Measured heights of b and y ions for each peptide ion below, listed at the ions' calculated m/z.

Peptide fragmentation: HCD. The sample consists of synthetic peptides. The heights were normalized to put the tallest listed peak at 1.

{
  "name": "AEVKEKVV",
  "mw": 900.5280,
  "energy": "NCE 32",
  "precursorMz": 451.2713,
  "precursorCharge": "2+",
  "mz": [118.086, 201.087, 217.155, 300.155, 301.697, 343.198, 345.250, 351.231, 392.732, 474.292, 557.293, 602.387, 685.388, 701.456, 784.456],
  "I": [0.35, 1.00, 0.22, 0.11, 0.09, 0.03, 0.12, 0.26, 0.31, 0.15, 0.34, 0.44, 0.36, 0.33, 0.17],
  "ion": ["y1", "b2", "y2", "b3", "y5²⁺", "b6²⁺", "y3", "y6²⁺", "b7²⁺", "y4", "b5", "y5", "b6", "y6", "b7"]
}

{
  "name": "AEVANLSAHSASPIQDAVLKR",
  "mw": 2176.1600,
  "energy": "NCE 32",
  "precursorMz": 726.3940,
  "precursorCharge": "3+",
  "mz": [175.119, 201.087, 293.705, 300.155, 303.214, 351.219, 371.193, 415.248, 416.298, 485.235, 515.366, 520.317, 526.262, 563.833, 569.778, 586.404, 598.320, 618.304, 642.867, 685.352, 701.430, 711.397, 746.915, 790.431, 829.489, 846.973, 893.448, 903.995, 939.513, 942.573, 989.047, 1039.626, 1051.517, 1053.569, 1126.658, 1138.549, 1197.695, 1284.727, 1348.686, 1421.786, 1492.823, 1579.855],
  "I": [0.25, 1.00, 0.03, 0.33, 0.07, 0.02, 0.07, 0.04, 0.13, 0.03, 0.09, 0.17, 0.01, 0.06, 0.02, 0.32, 0.06, 0.02, 0.03, 0.02, 0.36, 0.25, 0.09, 0.23, 0.46, 0.12, 0.03, 0.24, 0.42, 0.09, 0.26, 0.34, 0.04, 0.03, 0.18, 0.12, 0.16, 0.23, 0.01, 0.06, 0.02, 0.02],
  "ion": ["y1", "b2", "y5²⁺", "b3", "y2", "y6²⁺", "b4", "y7²⁺", "y3", "b5", "y4", "y9²⁺", "b11²⁺", "y10²⁺", "b12²⁺", "y5", "b6", "b13²⁺", "y12²⁺", "b7", "y6", "y13²⁺", "y14²⁺", "y15²⁺", "y7", "y16²⁺", "b9", "y17²⁺", "y18²⁺", "y8", "y19²⁺", "y9", "b11", "y20²⁺", "y10", "b12", "y11", "y12", "b14", "y13", "y14", "y15"]
}

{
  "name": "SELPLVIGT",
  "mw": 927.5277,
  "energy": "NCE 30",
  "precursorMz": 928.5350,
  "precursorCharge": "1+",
  "mz": [217.082, 330.166, 427.219, 540.303, 599.376, 639.371, 752.455],
  "I": [0.27, 0.51, 0.54, 0.66, 0.38, 1.00, 0.24],
  "ion": ["b2", "b3", "b4", "b5", "y6", "b6", "b7"]
}

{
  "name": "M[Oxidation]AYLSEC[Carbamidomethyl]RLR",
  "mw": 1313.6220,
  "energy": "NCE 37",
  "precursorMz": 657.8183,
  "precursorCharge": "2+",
  "mz": [175.119, 219.080, 288.203, 367.192, 382.143, 410.708, 444.304, 467.250, 548.782, 584.301, 604.335, 820.409, 933.493, 1096.557],
  "I": [1.00, 0.44, 0.22, 0.14, 0.51, 0.15, 0.07, 0.16, 0.42, 0.52, 0.18, 0.33, 0.21, 0.07],
  "ion": ["y1", "b2", "y2", "y5²⁺", "b3", "y6²⁺", "y3", "y7²⁺", "y8²⁺", "y9²⁺", "y4", "y6", "y7", "y8"]
}

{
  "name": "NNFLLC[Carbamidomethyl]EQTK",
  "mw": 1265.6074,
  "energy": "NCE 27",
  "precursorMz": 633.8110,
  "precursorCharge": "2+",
  "mz": [147.113, 229.093, 248.160, 376.162, 376.219, 389.692, 446.234, 489.246, 505.262, 519.768, 576.790, 602.330, 665.292, 778.376, 891.460, 1038.529, 1152.572],
  "I": [0.06, 0.69, 0.08, 0.68, 0.07, 0.02, 0.02, 0.14, 0.13, 0.04, 0.03, 0.03, 0.62, 1.00, 0.79, 0.49, 0.01],
  "ion": ["y1", "b2", "y2", "b3", "y3", "y6²⁺", "y7²⁺", "b4", "y4", "y8²⁺", "y9²⁺", "b5", "y5", "y6", "y7", "y8", "y9"]
}

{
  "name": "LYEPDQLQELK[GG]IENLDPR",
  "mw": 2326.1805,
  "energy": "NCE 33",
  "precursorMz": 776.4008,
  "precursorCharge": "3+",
  "mz": [175.119, 272.172, 277.155, 387.199, 406.197, 500.283, 614.326, 743.368, 856.452, 961.503, 1098.590, 1211.674, 1340.717, 1468.775, 1581.859],
  "I": [0.09, 1.00, 0.35, 0.07, 0.05, 0.06, 0.19, 0.30, 0.33, 0.13, 0.18, 0.14, 0.12, 0.10, 0.05],
  "ion": ["y1", "y2", "b2", "y3", "b3", "y4", "y5", "y6", "y7", "y15²⁺", "y8", "y9", "y10", "y11", "y12"]
}

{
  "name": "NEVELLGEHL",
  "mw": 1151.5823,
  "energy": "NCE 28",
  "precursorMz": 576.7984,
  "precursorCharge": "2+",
  "mz": [132.102, 244.093, 269.161, 343.161, 398.203, 455.225, 472.204, 568.309, 585.288, 681.393, 810.436, 909.504, 1021.495, 1038.547],
  "I": [0.14, 0.82, 0.33, 0.39, 0.07, 0.44, 0.10, 0.43, 0.05, 0.42, 0.85, 1.00, 0.05, 0.08],
  "ion": ["y1", "b2", "y2", "b3", "y3", "y4", "b4", "y5", "b5", "y6", "y7", "y8", "b9", "y9"]
}

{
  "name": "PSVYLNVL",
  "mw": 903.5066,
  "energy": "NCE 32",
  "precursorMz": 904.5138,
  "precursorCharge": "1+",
  "mz": [185.092, 231.170, 284.160, 345.213, 447.224, 458.297, 560.308, 621.361, 674.351, 773.419],
  "I": [0.31, 0.05, 1.00, 0.04, 0.91, 0.03, 0.37, 0.02, 0.47, 0.40],
  "ion": ["b2", "y2", "b3", "y3", "b4", "y4", "b5", "y5", "b6", "b7"]
}

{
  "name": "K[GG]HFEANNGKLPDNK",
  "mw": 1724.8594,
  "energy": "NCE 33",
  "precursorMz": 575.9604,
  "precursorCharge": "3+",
  "mz": [147.113, 261.156, 328.661, 357.711, 364.180, 376.183, 380.204, 386.222, 421.201, 443.243, 473.235, 478.223, 500.265, 506.733, 527.273, 535.783, 570.781, 586.320, 600.304, 627.323, 656.315, 673.839, 675.849, 714.414, 727.352, 733.363, 742.368, 771.436, 790.384, 841.395, 885.479, 955.438, 1012.460, 1140.554, 1199.601],
  "I": [0.31, 1.00, 0.02, 0.05, 0.05, 0.14, 0.51, 0.06, 0.06, 0.06, 1.00, 0.04, 0.06, 0.04, 0.21, 0.07, 0.12, 0.64, 0.06, 0.55, 0.17, 0.19, 0.04, 0.09, 0.28, 0.36, 0.16, 0.20, 0.04, 0.27, 0.10, 0.17, 0.28, 0.08, 0.03],
  "ion": ["y1", "y2", "b4²⁺", "y6²⁺", "b5²⁺", "y3", "b2", "y7²⁺", "b6²⁺", "y8²⁺", "y4", "b7²⁺", "y9²⁺", "b8²⁺", "b3", "y10²⁺", "b9²⁺", "y5", "y11²⁺", "b10²⁺", "b4", "y12²⁺", "b11²⁺", "y6", "b5", "b12²⁺", "y13²⁺", "y7", "b13²⁺", "b6", "y8", "b7", "b8", "b9", "y11"]
}

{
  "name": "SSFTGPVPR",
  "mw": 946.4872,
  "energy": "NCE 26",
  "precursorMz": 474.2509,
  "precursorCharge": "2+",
  "mz": [175.071, 175.119, 234.650, 263.161, 272.172, 313.685, 322.140, 371.240, 387.219, 423.187, 468.293, 480.209, 525.314, 626.362, 676.330, 773.430, 860.462],
  "I": [0.14, 0.01, 0.03, 0.03, 0.18, 0.03, 0.08, 0.01, 0.17, 0.13, 0.51, 0.04, 1.00, 0.84, 0.01, 0.27, 0.01],
  "ion": ["b2", "y1", "y4²⁺", "y5²⁺", "y2", "y6²⁺", "b3", "y3", "y7²⁺", "b4", "y4", "b5", "y5", "y6", "b7", "y7", "y8"]
}